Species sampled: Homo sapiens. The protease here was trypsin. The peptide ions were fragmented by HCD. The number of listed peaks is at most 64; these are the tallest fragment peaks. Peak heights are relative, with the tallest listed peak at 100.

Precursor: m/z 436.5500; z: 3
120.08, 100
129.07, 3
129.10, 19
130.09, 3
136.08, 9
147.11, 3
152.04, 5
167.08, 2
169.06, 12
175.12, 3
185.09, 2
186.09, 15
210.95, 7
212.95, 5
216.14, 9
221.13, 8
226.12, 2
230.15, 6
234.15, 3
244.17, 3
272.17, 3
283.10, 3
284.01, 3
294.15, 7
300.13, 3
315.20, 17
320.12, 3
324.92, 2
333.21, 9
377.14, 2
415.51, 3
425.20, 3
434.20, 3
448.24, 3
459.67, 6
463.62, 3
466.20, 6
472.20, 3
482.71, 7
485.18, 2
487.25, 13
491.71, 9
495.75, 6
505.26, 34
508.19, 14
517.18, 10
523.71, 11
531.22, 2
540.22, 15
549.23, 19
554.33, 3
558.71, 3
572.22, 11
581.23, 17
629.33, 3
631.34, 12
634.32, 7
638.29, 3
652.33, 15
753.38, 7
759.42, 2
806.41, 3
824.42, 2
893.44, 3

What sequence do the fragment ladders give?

Converting the precursor at m/z 436.5500 (3+) to neutral mass gives 1306.628 Da.

Beginning at water plus a proton (19.018), read the y ions from the C-terminus:
y1 147.11: +128.09 = K
y2 234.15: +87.04 = S
y3 333.21: +99.06 = V
y4 448.24: +115.03 = D
y5 505.26: +57.02 = G
y6 652.33: +147.07 = F
y7 753.38: +101.05 = T
y8 824.42: +71.04 = A
Delta mass, final y ion to intact peptide (MH+): 483.22 = a gap that this step does not resolve

b ladder, starting at 1.007 for a proton, read from the N-terminus:
b2 186.09: +185.08 = a gap, perhaps A + N, or G + Q
b3 300.13: +114.04 = N

From b 300.13, y 824.42 and the neutral mass: 184.09 = a gap, perhaps P + S

What the steps support is [185.08]N[184.09]ATFGDVSK; they leave the rest open.

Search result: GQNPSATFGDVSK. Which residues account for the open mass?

GQ accounts for the 185.08 gap (calc. 185.080).
PS accounts for the 184.09 gap (calc. 184.085).
Total: 1306.615 Da calculated, 1306.628 Da from the precursor.

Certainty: 99%
Fragment assignments:
ion	m/z
Imm-F	120.08
y1-H2O	129.10
y1-NH3	130.09
y1	147.11
internal PS-H2O	167.08
b2-NH3	169.06
internal PS	185.09
b2	186.09
y2-H2O	216.14
y2	234.15
b3-NH3	283.10
b3	300.13
y3-H2O	315.20
internal FGD	320.12
y3	333.21
y4	448.24
b5-H2O	466.20
y5-H2O	487.25
y10-H2O++	495.75
y5	505.26
y6-H2O	634.32
b7-H2O	638.29
y6	652.33
y7	753.38
y8-H2O	806.41
y8	824.42
y9-H2O	893.44